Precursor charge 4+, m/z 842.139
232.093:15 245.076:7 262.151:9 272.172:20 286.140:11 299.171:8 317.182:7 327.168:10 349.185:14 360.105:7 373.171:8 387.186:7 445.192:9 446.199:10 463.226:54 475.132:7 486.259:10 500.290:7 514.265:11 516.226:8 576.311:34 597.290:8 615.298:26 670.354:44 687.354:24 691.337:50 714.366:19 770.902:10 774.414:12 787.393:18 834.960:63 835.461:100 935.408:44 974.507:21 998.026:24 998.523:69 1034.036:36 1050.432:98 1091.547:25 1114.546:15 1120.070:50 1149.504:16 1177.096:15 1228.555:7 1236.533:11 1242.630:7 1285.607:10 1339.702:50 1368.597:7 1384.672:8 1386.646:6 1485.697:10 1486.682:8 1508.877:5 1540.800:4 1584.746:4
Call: VASDLEVEQNTEAVREVEMSVDDEDINSSR
Confidence: high, 99%
Also possible: none found
Bond coverage: 15 of 29 | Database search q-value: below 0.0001 | Measured neutral mass: 3364.527 Da
Identified fragments:
y2	262.151
y3	349.185
int DDE	360.105
b4	373.171
int ASDL	387.186
int SDLE	445.192
y4-NH3	446.199
y4	463.226
int DDED	475.132
b5	486.259
int REVE	514.265
y5	576.311
b6-H2O	597.290
b6	615.298
y6	691.337
b7	714.366
y8	935.408
y9	1050.432
y10	1149.504
y11	1236.533
b13	1386.646
b14	1485.697

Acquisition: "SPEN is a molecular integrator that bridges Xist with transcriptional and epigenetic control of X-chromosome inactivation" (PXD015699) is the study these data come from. Sample species: Mus musculus. Sample conditions: material: nuclear extract; extract: GFP-trap immunoprecipitate. The protein sample was treated with trypsin for digestion. Measured on Q Exactive HF-X (HCD).